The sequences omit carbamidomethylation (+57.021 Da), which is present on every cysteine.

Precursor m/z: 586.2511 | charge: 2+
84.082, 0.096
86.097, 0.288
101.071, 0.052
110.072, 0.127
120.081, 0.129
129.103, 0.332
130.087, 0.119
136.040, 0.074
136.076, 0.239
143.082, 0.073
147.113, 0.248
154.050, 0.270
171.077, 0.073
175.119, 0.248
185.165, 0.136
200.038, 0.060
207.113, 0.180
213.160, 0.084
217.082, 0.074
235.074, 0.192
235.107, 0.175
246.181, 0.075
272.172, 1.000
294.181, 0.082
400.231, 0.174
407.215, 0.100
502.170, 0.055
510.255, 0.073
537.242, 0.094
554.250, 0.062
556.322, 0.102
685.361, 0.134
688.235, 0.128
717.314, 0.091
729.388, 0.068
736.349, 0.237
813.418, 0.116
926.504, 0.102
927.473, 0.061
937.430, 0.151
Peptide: SM(ox)SNPESEFK
Confidence: secure
Next best: none found
Molecular formula: C48H74N12O20S | Monoisotopic mass: 1170.4863 Da | Error: +1.1 ppm | Bond coverage: 5 of 9 | Protein: Sulfotransferase (Esi_0080_0095, D7G7C8) | Location: 467-476
Explained peaks:
84.08  imm. K-17
120.08  imm. F
129.10  y1-18
130.09  y1-17
147.11  y1
171.08  b2-64
235.07  b2
294.18  y2
510.26  y4
554.25  precursor-64(2+)
736.35  y6
937.43  y8

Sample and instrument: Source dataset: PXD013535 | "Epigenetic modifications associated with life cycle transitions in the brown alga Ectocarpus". The sample comes from Ectocarpus siliculosus. Sample details: strain: Ec32; material: histones from isolated nuclei; extract: acid-extracted histones, SDS-PAGE gel band, protease digest. Peptides were produced with trypsin as the protease. How were the spectra acquired? On Q Exactive HF-X, using HCD.